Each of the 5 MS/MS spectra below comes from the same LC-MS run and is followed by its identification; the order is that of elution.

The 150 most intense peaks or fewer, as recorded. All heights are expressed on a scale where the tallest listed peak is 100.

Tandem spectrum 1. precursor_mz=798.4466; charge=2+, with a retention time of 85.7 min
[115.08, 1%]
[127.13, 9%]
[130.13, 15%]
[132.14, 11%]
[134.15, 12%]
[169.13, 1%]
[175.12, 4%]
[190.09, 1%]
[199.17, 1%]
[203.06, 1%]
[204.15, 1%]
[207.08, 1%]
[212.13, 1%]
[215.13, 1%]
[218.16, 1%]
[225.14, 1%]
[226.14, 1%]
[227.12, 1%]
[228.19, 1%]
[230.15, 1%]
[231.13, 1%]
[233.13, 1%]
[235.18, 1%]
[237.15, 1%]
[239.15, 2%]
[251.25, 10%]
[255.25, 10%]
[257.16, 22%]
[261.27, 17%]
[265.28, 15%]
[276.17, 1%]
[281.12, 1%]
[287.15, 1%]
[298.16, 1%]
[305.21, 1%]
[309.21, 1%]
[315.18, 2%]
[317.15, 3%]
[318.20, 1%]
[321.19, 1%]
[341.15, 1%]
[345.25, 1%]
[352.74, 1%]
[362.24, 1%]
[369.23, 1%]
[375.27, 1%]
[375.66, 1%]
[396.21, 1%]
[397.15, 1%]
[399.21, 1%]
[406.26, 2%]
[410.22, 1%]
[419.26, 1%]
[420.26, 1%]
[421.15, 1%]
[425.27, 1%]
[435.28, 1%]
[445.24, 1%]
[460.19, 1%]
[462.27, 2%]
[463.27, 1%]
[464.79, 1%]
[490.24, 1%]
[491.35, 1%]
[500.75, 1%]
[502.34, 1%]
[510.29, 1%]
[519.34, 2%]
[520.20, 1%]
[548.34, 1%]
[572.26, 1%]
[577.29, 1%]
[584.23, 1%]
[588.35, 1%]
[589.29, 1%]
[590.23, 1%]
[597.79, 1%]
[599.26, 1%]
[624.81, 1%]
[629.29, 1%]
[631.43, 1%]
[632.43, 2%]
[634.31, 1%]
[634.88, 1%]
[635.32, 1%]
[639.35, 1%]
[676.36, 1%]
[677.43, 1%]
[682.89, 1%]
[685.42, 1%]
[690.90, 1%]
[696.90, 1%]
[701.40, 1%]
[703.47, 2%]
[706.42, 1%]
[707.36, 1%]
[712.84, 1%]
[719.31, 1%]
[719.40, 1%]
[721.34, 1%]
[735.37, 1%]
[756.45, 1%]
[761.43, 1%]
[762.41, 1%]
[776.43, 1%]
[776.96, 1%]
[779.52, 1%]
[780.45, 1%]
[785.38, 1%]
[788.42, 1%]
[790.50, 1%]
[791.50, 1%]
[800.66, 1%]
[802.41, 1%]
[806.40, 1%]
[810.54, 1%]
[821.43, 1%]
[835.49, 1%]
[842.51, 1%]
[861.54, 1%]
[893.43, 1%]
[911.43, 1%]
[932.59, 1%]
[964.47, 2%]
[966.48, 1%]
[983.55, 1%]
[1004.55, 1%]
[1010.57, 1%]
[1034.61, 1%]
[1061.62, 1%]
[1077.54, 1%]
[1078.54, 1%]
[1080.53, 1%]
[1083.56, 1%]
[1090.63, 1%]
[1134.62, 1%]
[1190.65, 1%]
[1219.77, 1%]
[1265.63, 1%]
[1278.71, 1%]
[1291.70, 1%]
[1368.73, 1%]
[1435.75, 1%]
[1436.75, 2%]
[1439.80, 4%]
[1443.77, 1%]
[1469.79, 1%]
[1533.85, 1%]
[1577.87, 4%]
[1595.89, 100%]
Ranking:
  [TMTpro]-TLIASAASDSTVR (99%)
Modified residues: a TMTpro tag on the N-terminus
Bonds covered: 10 of 12
Neutral mass: 1594.879 Da
Matched peaks:
mz,ion
175.12,y1
462.27,y4
577.29,y5
735.37,y7
806.40,y8
893.43,y9
964.47,y10
1077.54,y11
1190.65,y12
406.26,b1
519.34,b2
632.43,b3
703.47,b4
790.50,b5
861.54,b6
932.59,b7
1134.62,b9
257.16,y2-NH3
445.24,y4-NH3
491.35,a2
1595.89,precursor
127.13,tag reporter
130.13,tag reporter
132.14,tag reporter
134.15,tag reporter
791.50,b5 iso1

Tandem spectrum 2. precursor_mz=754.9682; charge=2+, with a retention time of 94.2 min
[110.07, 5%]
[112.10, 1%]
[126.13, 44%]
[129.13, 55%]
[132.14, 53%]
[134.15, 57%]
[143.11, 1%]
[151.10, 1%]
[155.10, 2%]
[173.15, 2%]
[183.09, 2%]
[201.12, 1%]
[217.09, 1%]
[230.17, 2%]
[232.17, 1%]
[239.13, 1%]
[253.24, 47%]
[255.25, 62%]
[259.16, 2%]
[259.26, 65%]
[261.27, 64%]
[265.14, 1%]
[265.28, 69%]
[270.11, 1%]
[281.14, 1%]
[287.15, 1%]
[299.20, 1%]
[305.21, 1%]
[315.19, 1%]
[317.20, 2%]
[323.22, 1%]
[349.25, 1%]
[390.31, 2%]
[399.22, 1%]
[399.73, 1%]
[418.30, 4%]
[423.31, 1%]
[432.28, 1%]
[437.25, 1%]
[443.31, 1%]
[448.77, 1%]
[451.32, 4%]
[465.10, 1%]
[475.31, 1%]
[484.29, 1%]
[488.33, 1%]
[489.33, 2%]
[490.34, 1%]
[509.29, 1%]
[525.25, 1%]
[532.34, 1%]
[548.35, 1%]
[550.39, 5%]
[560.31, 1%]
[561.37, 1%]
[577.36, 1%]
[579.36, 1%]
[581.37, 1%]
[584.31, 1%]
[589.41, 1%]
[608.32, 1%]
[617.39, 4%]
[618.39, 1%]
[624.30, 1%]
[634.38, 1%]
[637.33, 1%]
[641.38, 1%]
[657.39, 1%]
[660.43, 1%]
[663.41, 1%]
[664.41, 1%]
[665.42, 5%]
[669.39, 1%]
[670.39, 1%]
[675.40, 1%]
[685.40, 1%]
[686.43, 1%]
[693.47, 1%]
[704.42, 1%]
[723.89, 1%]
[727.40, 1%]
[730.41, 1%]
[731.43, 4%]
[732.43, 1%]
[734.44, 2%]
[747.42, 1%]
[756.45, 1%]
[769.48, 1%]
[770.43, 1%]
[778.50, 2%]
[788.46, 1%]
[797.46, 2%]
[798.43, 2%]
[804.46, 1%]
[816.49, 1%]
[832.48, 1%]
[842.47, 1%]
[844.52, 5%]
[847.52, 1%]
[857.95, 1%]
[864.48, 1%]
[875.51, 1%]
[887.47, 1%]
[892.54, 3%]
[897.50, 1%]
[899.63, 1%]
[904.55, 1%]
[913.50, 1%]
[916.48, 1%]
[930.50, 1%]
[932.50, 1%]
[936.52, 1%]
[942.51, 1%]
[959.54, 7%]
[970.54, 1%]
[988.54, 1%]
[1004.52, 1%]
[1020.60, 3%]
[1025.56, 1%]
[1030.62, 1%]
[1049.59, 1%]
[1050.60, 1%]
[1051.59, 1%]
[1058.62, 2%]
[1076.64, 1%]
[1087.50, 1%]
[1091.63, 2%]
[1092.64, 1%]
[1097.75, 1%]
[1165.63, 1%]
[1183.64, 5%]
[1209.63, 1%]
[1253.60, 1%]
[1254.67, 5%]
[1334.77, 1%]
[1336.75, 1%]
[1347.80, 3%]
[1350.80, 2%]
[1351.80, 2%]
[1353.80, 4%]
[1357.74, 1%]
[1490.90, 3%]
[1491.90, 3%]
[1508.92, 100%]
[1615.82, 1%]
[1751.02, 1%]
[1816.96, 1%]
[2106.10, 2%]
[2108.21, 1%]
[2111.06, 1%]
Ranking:
  [TMTpro]-LAQNIDVK[TMTpro] (90%)
Modified residues: a TMTpro tag on the N-terminus and a TMTpro tag on K8
Bonds covered: 7 of 7
Neutral mass: 1507.922 Da
Matched peaks:
mz,ion
451.32,y1
550.39,y2
665.42,y3
778.50,y4
892.54,y5
1020.60,y6
1091.63,y7
418.30,b1
489.33,b2
617.39,b3
731.43,b4
844.52,b5
959.54,b6
1058.62,b7
875.51,y5-NH3
942.51,b6-NH3
390.31,a1
589.41,a3
1030.62,a7
305.21,whole tag
126.13,tag reporter
129.13,tag reporter
132.14,tag reporter
134.15,tag reporter
490.34,b2 iso1
618.39,b3 iso1
732.43,b4 iso1
1092.64,y7 iso1
Probably co-isolated: [TMTpro]-GLGHQVATDALVAM[Oxidation]EK[TMTpro] [z=3] - b3 532.34, y3 727.40, b5 797.46, y4 798.43, y5 897.50, b9 1183.64, b10 1254.67

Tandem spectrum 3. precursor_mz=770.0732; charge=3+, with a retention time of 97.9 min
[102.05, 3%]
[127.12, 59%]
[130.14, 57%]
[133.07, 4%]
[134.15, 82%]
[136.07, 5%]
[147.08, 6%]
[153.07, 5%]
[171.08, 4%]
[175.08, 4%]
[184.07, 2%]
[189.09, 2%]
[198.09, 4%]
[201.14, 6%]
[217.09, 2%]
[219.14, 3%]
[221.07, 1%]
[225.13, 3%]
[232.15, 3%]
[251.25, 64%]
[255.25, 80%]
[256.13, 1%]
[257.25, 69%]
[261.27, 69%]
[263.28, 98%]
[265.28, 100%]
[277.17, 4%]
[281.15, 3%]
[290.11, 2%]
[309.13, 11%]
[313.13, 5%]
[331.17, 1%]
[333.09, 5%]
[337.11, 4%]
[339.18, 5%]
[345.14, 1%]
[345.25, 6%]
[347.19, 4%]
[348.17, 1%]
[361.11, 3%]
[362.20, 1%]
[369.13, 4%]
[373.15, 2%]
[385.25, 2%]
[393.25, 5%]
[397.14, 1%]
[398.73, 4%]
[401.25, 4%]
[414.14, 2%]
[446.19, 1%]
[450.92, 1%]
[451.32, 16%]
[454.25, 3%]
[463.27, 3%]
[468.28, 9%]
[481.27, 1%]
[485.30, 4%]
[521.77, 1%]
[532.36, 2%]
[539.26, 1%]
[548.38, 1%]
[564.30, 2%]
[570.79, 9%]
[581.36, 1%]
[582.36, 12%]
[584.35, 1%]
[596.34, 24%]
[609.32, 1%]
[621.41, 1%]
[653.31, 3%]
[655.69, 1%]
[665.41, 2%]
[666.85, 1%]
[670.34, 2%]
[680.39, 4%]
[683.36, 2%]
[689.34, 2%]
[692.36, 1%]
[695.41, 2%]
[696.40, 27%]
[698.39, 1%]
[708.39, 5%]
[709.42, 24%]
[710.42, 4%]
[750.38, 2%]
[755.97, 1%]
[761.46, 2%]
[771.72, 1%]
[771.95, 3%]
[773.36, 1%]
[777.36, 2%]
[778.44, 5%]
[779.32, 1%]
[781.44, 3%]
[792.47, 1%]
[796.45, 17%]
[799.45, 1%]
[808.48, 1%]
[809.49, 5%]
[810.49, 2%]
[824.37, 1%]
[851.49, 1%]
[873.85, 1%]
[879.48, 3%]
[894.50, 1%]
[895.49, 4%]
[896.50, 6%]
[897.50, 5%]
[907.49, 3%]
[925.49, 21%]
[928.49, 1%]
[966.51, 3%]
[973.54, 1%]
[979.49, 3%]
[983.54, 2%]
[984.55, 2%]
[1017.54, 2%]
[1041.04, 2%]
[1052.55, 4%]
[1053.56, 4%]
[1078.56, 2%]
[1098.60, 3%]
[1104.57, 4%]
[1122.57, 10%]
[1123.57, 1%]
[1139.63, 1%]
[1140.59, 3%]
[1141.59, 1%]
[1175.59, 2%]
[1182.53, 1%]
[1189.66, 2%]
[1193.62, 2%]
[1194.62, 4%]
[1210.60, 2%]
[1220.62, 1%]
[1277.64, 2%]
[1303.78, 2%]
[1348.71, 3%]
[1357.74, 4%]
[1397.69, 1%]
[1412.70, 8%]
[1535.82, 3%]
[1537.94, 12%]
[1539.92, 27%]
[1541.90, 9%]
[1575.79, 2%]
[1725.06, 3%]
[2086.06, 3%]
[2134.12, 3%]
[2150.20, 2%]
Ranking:
  [TMTpro]-YQLSEQSANSSLNMK[TMTpro] (99%)
Modified residues: a TMTpro tag on the N-terminus and a TMTpro tag on K15
Bonds covered: 12 of 14
Neutral mass: 2307.198 Da
Matched peaks:
mz,ion
451.32,y1
582.36,y2
696.40,y3
809.49,y4
983.54,y6
692.36,y10²⁺
468.28,b1
596.34,b2
709.42,b3
796.45,b4
925.49,b5
1140.59,b7
1412.70,b10
792.47,y4-NH3
879.48,y5-NH3
966.51,y6-NH3
683.36,y10-H2O²⁺
778.44,b4-H2O
907.49,b5-H2O
1122.57,b7-H2O
1193.62,b8-H2O
897.50,a5
345.14,internal SEQ
127.12,tag reporter
130.14,tag reporter
134.15,tag reporter
710.42,b3 iso1
810.49,y4 iso1
984.55,y6 iso1
1123.57,b7-H2O iso1
1141.59,b7 iso1

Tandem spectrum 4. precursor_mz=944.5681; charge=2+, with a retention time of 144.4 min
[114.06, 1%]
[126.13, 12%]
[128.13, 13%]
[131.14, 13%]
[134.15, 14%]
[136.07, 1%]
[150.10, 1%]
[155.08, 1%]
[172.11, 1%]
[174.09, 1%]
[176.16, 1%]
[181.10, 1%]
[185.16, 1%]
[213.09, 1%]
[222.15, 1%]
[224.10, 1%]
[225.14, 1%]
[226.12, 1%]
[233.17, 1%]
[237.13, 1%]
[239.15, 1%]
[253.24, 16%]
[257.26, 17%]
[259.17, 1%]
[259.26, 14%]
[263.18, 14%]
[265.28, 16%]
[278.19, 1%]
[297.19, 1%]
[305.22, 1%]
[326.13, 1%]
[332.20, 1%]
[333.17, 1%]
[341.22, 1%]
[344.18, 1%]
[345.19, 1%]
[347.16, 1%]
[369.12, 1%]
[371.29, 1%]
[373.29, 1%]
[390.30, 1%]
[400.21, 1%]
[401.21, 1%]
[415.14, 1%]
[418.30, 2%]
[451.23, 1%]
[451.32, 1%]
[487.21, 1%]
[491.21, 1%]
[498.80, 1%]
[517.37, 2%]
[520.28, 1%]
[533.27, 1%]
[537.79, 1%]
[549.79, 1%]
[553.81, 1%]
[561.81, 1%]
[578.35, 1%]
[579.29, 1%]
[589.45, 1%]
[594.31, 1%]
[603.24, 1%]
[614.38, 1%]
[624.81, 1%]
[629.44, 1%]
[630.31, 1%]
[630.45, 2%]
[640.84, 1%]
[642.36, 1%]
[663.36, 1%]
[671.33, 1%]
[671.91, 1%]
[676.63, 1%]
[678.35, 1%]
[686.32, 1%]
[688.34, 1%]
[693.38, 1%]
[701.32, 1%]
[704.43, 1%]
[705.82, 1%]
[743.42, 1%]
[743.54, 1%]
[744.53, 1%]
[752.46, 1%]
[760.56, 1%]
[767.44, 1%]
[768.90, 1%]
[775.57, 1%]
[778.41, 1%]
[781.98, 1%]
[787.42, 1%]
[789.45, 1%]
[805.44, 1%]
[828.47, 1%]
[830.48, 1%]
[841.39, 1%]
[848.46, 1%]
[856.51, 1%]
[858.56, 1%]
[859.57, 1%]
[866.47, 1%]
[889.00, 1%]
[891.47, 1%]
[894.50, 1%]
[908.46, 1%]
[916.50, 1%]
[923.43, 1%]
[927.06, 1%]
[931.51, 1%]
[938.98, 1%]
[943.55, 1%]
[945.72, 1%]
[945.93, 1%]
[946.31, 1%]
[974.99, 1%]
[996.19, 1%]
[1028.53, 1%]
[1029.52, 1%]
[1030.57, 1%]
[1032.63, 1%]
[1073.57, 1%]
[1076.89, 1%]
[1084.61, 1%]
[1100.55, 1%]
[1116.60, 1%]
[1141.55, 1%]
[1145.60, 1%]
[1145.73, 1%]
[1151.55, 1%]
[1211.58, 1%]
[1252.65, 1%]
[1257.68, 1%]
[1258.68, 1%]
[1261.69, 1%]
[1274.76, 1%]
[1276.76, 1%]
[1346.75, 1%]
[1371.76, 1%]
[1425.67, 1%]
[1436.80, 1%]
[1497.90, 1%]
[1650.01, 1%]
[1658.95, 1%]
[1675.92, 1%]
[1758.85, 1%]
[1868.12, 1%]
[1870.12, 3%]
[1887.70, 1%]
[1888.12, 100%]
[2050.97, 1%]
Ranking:
  [TMTpro]-IVLLDSSLEYK[TMTpro] (90%)
Modified residues: a TMTpro tag on the N-terminus and a TMTpro tag on K11
Bonds covered: 9 of 10
Neutral mass: 1887.122 Da
Matched peaks:
mz,ion
451.32,y1
614.38,y2
743.42,y3
856.51,y4
1030.57,y6
1145.60,y7
1371.76,y9
418.30,b1
517.37,b2
630.45,b3
743.54,b4
858.56,b5
1032.63,b7
1274.76,b9
390.30,a1
1888.12,precursor
136.07,Y immonium
126.13,tag reporter
128.13,tag reporter
131.14,tag reporter
134.15,tag reporter
859.57,b5 iso1

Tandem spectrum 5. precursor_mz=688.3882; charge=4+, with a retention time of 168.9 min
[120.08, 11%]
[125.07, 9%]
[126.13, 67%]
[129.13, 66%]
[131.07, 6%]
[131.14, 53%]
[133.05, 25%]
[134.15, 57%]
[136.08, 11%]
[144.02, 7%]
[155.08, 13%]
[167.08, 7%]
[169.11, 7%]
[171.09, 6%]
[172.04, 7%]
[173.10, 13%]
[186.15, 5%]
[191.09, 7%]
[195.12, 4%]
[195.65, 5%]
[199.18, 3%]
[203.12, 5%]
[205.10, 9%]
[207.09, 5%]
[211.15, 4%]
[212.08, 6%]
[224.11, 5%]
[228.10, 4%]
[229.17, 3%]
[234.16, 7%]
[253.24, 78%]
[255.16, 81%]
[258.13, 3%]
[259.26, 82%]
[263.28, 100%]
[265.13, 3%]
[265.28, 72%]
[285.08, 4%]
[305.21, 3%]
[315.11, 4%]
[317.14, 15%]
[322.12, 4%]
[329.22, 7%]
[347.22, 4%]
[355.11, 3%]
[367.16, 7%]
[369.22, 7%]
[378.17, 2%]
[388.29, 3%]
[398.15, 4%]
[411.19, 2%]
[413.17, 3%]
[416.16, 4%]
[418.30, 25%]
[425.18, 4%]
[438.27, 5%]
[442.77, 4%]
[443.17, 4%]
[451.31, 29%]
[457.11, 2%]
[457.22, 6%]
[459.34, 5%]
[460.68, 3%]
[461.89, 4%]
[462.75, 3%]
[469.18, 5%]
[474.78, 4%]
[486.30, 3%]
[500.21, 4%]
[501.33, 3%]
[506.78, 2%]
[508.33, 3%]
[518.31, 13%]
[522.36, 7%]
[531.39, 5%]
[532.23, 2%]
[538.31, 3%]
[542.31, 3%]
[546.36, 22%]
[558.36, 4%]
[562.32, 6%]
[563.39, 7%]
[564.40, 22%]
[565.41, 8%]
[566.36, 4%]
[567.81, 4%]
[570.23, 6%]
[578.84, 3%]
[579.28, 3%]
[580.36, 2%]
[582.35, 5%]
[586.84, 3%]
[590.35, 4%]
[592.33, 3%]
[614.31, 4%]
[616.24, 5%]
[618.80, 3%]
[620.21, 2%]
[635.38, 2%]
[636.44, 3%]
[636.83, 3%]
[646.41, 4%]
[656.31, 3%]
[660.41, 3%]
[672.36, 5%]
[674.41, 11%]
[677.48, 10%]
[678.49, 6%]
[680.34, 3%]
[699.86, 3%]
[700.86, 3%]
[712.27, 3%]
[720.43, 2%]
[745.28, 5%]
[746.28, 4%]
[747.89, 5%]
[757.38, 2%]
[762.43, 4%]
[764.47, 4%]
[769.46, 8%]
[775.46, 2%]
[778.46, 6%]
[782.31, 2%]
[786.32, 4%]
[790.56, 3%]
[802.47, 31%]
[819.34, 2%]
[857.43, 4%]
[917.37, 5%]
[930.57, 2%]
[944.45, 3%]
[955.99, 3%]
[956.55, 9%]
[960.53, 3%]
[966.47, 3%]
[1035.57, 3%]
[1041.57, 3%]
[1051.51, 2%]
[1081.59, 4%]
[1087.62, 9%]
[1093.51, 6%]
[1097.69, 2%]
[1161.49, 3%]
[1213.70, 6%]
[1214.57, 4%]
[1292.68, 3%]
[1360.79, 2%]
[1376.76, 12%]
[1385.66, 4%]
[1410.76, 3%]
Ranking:
  [TMTpro]-LQQQPGC[Carbamidomethyl]TAEETLEALILK[TMTpro] (99%)
Modified residues: a TMTpro tag on the N-terminus, carbamidomethylation on C7 and a TMTpro tag on K19
Bonds covered: 9 of 18
Neutral mass: 2749.524 Da
Matched peaks:
mz,ion
451.31,y1
564.40,y2
677.48,y3
790.56,y4
418.30,b1
546.36,b2
674.41,b3
802.47,b4
956.55,b6
646.41,a3
305.21,whole tag
126.13,tag reporter
129.13,tag reporter
131.14,tag reporter
134.15,tag reporter
565.41,y2 iso1
678.49,y3 iso1

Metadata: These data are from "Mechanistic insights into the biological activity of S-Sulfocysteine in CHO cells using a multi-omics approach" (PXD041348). The material is from Cricetulus griseus. Recorded for this sample: run type: fraction series; strain: CHO-K1 GS; material: cells; extract: tryptic peptides, high pH reversed-phase fraction; fraction: fraction 3. The enzyme used for digestion was trypsin. For these measurements the instrument was timsTOF Pro.